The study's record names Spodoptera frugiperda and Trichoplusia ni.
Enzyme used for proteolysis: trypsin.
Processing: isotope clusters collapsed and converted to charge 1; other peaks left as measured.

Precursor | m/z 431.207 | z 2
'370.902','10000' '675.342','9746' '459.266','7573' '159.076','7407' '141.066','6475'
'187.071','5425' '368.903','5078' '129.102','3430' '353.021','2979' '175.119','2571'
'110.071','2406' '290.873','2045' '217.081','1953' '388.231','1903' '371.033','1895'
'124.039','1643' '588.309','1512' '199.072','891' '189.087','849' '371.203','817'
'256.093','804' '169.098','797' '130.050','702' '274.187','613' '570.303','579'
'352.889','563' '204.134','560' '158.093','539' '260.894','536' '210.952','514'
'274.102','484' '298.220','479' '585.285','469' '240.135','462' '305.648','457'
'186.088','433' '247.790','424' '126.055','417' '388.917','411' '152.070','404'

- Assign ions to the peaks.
  175.119 = y1, 274.187 = y2, 388.231 = y3, 459.266 = y4, 588.309 = y5, 675.342 = y6, 187.071 = b2, 274.102 = b3, 158.093 = y1-NH3, 371.203 = y3-NH3, 570.303 = y5-H2O, 256.093 = b3-H2O, 159.076 = a2, 186.088 = internal AN, 189.087 = internal ES-CO, 199.072 = internal ES-H2O, 217.081 = internal ES

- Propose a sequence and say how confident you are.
  GESEANVR (prob. 99%)

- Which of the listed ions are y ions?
  y1, y2, y3, y4, y5 and y6.

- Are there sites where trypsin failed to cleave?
  No.

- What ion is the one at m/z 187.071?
  The ion observed at m/z 187.071 is b2. It represents the first 2 residues (GE), charge 1+.